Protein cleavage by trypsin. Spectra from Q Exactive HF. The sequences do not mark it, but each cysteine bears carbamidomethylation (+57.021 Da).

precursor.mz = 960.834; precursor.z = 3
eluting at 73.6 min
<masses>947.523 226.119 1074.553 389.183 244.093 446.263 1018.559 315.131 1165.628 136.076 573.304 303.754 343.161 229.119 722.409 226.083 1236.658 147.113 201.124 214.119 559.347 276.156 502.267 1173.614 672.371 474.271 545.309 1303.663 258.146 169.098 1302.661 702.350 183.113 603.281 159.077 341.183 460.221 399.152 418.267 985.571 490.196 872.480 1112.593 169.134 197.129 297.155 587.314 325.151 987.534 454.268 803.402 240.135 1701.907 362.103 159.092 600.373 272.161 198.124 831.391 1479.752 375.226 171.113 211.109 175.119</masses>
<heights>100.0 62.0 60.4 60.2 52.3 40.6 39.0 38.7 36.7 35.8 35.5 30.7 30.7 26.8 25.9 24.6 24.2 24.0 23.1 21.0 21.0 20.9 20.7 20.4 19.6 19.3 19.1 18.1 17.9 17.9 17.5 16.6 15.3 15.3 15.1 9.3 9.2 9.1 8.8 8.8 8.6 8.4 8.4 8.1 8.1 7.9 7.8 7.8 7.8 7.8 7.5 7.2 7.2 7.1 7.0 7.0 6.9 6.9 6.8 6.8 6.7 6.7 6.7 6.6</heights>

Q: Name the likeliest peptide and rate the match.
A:
1. TGLSLKDMDLVEVNEAFAPQYLAVEK, 0.99

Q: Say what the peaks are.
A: 136.08 = immonium Y, 147.11 = y1, 159.08 = b2, 169.10 = int(AP), 171.11 = int(GL), 183.11 = int(LS-18), 198.12 = int(PQ-28), 201.12 = int(LS), 214.12 = int(VN), 226.08 = int(NE-18), 226.12 = int(PQ), 229.12 = int(DL), 244.09 = int(NE), 258.15 = y2-18, 272.16 = b3, 276.16 = y2, 297.16 = int(APQ), 315.13 = int(NEA), 325.15 = int(EVN-18), 341.18 = b4-18, 343.16 = int(EVN), 362.10 = int(DMD), 375.23 = y3, 389.18 = int(PQY), 446.26 = y4, 454.27 = b5-18, 460.22 = int(APQY), 490.20 = int(KDMD), 502.27 = int(PQYL), 559.35 = y5, 573.30 = int(PQYLA), 587.31 = b11(2+), 600.37 = b6, 672.37 = int(PQYLAV), 722.41 = y6, 947.52 = y8, 1018.56 = y9, 1074.55 = b10, 1165.63 = y10, 1173.61 = b11, 1236.66 = y11, 1302.66 = b12, 1303.66 = b12 M+1, 1479.75 = y13

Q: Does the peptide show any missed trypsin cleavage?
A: The missed-cleavage count is 1, with no cut after K6.

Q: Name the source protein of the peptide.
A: Mitochondrial 3-ketoacyl-CoA thiolase-like protein (ACAA2, K9K2H8), residues 307 to 332.